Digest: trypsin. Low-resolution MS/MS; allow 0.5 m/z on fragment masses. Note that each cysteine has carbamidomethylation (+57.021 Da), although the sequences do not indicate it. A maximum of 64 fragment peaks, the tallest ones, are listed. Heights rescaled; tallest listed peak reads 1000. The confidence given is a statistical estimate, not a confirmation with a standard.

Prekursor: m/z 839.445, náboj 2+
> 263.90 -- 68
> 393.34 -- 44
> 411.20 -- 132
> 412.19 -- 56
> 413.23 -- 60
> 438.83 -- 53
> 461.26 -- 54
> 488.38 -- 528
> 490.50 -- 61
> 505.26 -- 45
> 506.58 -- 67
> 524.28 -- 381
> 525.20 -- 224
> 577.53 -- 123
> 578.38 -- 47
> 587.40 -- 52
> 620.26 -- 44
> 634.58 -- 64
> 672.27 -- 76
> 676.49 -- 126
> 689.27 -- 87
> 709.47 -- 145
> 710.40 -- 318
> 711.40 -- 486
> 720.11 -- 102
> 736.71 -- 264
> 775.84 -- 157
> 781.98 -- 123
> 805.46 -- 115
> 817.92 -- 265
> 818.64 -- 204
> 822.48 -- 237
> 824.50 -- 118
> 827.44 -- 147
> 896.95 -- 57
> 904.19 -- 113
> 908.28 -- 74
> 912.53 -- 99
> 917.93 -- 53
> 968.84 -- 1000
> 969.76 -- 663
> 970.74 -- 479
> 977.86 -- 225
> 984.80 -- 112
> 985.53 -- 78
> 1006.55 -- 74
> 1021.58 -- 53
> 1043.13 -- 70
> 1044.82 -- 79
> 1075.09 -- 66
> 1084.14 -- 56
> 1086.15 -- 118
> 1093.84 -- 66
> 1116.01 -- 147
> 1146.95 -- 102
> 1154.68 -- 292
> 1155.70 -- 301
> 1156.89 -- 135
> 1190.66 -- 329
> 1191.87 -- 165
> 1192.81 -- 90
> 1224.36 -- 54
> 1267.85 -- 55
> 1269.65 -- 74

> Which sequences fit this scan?
[Carbamyl]-YGFLWPGLNVPLMK
Estimated probability: 0.90

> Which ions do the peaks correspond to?
488.38	y4
587.40	y5 +V
968.84	y9
1154.68	y10 +W
1267.85	y11 +L
634.58	y11++
736.71	y13++ +GF
411.20	b3 +[Carbamyl]-YGF
524.28	b4 +L
710.40	b5 +W
1190.66	b10
393.34	b3-H2O
1269.65	b11-H2O
969.76	y9 isotope

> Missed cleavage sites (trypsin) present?
No, none.